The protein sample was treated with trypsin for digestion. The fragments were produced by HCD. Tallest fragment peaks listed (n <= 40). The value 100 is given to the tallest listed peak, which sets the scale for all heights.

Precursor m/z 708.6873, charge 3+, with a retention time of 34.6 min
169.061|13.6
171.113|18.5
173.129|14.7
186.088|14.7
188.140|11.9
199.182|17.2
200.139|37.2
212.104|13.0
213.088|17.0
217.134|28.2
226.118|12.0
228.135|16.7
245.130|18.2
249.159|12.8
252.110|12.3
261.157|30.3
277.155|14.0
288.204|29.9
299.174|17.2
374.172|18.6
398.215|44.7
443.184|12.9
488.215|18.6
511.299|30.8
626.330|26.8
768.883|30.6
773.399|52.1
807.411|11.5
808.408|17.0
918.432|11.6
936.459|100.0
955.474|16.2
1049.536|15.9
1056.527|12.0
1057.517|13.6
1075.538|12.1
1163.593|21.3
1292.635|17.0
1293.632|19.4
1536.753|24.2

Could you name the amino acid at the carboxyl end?
The residue is lysine (K).

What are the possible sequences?
LGQTSTPFENIYFDIHNK (confidence 99%)

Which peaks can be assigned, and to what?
{"171.113": "b2", "186.088": "int. GQ", "200.139": "int. NI-CO", "217.134": "int. PF-CO", "228.135": "int. NI", "245.130": "int. PF", "249.159": "int. IY-CO", "252.110": "int. HN", "261.157": "y2", "277.155": "int. IY", "299.174": "b3", "374.172": "int. PFE", "398.215": "y3", "488.215": "int. PFEN", "511.299": "y4", "626.330": "y5", "768.883": "y12++", "773.399": "y6", "936.459": "y7", "1049.536": "y8", "1163.593": "y9", "1292.635": "y10", "1293.632": "y10 M+1", "1536.753": "y12"}

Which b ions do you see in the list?
b2 and b3.

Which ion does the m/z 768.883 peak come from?
At m/z 768.883 the ion is y12++, which denotes the last 12 residues (PFENIYFDIHNK), charge 2+.

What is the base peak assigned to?
The peak at m/z 936.459 is assigned to y7, which represents the last 7 residues (YFDIHNK), charge 1+.